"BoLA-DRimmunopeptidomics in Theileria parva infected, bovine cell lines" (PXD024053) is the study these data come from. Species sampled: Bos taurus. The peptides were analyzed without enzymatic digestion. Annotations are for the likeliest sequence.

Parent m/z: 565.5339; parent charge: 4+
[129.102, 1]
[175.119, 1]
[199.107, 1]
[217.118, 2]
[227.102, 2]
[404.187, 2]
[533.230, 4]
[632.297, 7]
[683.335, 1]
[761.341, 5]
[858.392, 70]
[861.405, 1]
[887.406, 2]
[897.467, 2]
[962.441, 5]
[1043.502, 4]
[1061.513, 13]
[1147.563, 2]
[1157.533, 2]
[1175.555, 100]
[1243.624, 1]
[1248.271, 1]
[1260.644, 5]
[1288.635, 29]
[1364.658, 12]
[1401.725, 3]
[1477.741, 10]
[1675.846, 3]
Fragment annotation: y1 +R = 175.119, y3 +ND = 404.187, y4 +E = 533.230, y5 +V = 632.297, y6 +E = 761.341, y7 +P = 858.392, b7 = 861.405, b8 +T = 962.441, b9 +V = 1061.513, b10 +N = 1175.555, b11 +I = 1288.635, b12 +L = 1401.725, b9-H2O = 1043.502, a10 = 1147.563, a11 = 1260.644, internal PE-CO = 199.107, internal PE = 227.102
Candidate: DYHARFATVNILPEVENDR
Reliability: 0.99
Molecular formula: C99H151N29O32
Precursor neutral mass: 2258.106 Da
Residues whose order the peaks leave open: D1-A7, N17-D18